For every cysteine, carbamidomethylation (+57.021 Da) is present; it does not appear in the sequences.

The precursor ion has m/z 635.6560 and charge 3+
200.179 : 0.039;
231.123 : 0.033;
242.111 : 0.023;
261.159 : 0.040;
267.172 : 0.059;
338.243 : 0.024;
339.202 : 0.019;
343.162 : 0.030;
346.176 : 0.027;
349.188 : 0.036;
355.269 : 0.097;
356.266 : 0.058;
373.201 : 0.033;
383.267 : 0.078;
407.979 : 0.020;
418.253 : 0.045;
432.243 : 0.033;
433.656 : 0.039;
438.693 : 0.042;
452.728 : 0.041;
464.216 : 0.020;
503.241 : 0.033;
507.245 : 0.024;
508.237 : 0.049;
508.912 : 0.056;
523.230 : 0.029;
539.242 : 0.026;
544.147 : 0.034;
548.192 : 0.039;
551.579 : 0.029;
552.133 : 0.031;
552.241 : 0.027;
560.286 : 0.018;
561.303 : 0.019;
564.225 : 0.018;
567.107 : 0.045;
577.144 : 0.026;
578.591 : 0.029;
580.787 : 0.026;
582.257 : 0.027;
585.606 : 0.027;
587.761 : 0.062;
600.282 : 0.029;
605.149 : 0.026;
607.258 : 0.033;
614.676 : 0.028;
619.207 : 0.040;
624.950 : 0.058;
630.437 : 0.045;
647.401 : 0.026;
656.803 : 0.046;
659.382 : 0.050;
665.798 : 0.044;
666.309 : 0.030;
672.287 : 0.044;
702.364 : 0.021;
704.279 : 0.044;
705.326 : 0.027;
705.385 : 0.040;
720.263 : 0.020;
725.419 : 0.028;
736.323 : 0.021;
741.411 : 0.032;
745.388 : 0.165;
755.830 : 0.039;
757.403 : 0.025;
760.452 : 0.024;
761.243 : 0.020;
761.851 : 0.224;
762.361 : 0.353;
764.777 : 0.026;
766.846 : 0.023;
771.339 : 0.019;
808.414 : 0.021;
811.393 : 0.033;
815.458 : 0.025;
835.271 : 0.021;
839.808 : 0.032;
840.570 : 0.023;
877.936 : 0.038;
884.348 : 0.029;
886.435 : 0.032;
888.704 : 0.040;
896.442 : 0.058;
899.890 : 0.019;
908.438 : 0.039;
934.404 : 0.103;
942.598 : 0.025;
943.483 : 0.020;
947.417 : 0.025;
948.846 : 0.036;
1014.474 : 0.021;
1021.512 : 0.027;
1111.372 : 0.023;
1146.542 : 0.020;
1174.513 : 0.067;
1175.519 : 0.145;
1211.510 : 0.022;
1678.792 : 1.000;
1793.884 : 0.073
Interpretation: LIGVPMRDDYPALDMAK
ID confidence: secure
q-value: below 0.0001 | Species: Caulobacter vibrioides | Observed mass: 1903.946 Da | Residues the ladder does not order: P5-D9, P11-L13, M15-K17
Peaks accounted for:
  349.188 y3+
  355.269 a4+
  373.201 y7++
  383.267 b4+
  464.216 y4+
  503.241 y9-H2O++
  580.787 b10++
  745.388 y7+
  761.851 y13++
  811.393 y14++
  896.442 y16++
  908.438 y8+
  1678.792 y15+

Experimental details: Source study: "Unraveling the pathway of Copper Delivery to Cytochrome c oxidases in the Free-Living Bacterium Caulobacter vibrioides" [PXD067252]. The sample under study is from Caulobacter vibrioides NA1000. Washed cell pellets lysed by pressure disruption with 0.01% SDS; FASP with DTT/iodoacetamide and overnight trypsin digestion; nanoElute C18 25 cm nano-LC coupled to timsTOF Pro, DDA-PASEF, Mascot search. Experimental condition: strain: NA1000; material: whole cells. The proteins were cleaved with trypsin. What were the spectra measured on? timsTOF Pro.